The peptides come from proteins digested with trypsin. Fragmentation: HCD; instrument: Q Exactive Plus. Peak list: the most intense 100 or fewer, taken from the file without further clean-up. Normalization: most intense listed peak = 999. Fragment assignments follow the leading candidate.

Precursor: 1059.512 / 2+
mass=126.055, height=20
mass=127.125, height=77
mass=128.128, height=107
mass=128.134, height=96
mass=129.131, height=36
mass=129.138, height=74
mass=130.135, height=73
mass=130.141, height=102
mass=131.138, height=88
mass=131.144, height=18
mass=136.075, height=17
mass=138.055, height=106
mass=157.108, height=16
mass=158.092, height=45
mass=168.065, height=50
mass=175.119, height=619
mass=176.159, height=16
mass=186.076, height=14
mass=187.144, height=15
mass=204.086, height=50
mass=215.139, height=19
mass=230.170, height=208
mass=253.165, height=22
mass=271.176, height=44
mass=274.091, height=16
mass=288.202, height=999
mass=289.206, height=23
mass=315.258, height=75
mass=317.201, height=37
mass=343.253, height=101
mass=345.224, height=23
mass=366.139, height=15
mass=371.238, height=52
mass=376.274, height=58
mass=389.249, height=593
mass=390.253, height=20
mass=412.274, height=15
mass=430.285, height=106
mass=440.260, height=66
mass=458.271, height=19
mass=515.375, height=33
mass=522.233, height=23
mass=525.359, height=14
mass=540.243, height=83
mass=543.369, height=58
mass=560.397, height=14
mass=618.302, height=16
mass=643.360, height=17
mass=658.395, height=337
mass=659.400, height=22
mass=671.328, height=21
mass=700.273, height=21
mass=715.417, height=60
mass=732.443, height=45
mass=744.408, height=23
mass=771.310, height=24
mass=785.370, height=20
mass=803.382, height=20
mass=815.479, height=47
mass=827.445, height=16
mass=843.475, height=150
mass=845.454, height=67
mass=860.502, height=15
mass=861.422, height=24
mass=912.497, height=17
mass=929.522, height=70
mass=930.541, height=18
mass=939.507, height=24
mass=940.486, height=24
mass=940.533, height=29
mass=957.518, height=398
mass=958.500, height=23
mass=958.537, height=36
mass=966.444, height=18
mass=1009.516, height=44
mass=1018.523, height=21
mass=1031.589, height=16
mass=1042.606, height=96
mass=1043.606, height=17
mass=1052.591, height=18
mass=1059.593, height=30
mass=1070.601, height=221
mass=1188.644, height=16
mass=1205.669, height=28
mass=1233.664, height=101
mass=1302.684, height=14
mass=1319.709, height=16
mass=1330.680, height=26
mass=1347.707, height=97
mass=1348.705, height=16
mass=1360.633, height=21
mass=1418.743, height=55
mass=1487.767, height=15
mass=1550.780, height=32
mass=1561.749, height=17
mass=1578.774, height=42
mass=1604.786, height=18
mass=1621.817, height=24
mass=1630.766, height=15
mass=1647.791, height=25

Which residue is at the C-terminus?
R, arginine.

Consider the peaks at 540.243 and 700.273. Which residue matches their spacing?
gap=160.030; residue=cysteine (C) with carbamidomethylation; residue mass=160.031

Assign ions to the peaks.
y1 = 175.119, y2 = 288.202, y3 = 389.249, y4 = 540.243, y5 = 700.273, y6 = 771.310, b1 = 343.253, b2 = 430.285, b3 = 543.369, b4 = 658.395, b5 = 715.417, b6 = 843.475, b7 = 957.518, b8 = 1070.601, b9 = 1233.664, b10 = 1347.707, b11 = 1418.743, b12 = 1578.774, y1-H2O = 157.108, y1-NH3 = 158.092, y2-NH3 = 271.176, y3-H2O = 371.238, y4-H2O = 522.233, b2-H2O = 412.274, b3-H2O = 525.359, b7-H2O = 939.507, b7-NH3 = 940.486, b8-H2O = 1052.591, b10-NH3 = 1330.680, b12-NH3 = 1561.749, a1 = 315.258, a3 = 515.375, a6 = 815.479, a7 = 929.522, a8 = 1042.606, a9 = 1205.669, a10 = 1319.709, a12 = 1550.780, TL-CO internal = 187.144, TL internal = 215.139, immonium Y = 136.075, whole tag = 230.170, reporter = 127.125, reporter = 128.128, reporter = 128.134, reporter = 129.131, reporter = 129.138, reporter = 130.135, reporter = 130.141, reporter = 131.138, reporter = 131.144, y2 iso1 = 289.206, y3 iso1 = 390.253, b4 iso1 = 659.400, a8 iso1 = 1043.606, b10 iso1 = 1348.705

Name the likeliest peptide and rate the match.
  (+229.16)-LSLDGQNIYNAC(+57.02)C(+47.98)TLR, good

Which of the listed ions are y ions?
y1, y2, y3, y4, y5 and y6.

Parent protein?
Polypyrimidine tract-binding protein 1 (PTBP1, P26599), residues 239 to 254.